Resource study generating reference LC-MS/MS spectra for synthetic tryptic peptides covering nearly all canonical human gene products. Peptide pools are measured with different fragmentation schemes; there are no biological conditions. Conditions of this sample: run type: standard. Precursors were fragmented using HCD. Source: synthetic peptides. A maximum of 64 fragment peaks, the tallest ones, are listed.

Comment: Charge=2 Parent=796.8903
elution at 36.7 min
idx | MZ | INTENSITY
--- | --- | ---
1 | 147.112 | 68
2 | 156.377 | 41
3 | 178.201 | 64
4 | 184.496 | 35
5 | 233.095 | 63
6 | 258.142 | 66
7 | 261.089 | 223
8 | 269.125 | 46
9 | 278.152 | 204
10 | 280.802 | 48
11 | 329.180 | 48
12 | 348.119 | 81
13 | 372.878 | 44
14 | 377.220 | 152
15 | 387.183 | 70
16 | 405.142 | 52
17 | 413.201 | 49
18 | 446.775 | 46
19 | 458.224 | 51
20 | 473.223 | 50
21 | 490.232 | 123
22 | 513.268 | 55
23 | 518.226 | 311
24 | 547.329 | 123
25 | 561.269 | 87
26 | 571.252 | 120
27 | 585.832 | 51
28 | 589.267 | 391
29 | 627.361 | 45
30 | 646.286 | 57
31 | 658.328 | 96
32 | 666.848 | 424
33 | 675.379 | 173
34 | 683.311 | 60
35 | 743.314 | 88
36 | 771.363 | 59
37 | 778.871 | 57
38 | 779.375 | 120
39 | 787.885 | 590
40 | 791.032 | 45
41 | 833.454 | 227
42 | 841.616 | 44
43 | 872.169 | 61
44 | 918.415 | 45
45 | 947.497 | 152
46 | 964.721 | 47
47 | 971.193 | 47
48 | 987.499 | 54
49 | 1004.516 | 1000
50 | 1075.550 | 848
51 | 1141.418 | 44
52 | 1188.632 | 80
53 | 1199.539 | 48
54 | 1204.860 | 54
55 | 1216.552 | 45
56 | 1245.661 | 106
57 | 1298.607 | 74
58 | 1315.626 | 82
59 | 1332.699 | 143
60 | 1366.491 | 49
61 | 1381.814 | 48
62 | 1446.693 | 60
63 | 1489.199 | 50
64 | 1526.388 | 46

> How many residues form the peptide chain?
17 residues long.

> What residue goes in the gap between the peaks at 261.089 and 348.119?
Between the peaks lies a gap of 87.030, matching serine (S), for which the residue mass is 87.032.

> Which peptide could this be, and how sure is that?
MESGLAGNGTGAGLVMK
How sure: 99%
Lower-ranked matches: none found

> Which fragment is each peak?
y11+ 1004.516
y12+ 1075.550
parent-H2O++ 787.885
y15++ 666.848
b6+ 589.267
b5+ 518.226
y9+ 833.454
b2+ 261.089
y2+ 278.152
y7+ 675.379
y3+ 377.220
y10+ 947.497
y15+ 1332.699
y5+ 547.329
a5+ 490.232
b6-H2O+ 571.252
y14+ 1245.661
y15-NH3++ 658.328
b8-NH3+ 743.314
a6+ 561.269
b15+ 1315.626
b3+ 348.119
y13+ 1188.632
b15-NH3+ 1298.607
internal ESGL 387.183
y1+ 147.112
internal SGL 258.142
a2+ 233.095
b16+ 1446.693
b7+ 646.286
y11-NH3+ 987.499
b4+ 405.142
b14-NH3+ 1199.539
internal SGLA 329.180
b14+ 1216.552

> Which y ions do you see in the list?
y1, y2, y3, y5, y7, y9, y10, y11, y12, y13, y14 and y15.

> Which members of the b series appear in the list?
b2, b3, b4, b5, b6, b7, b14, b15 and b16.

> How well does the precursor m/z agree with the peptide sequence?
A theoretical m/z of 796.8922 puts the error at -2.4 ppm.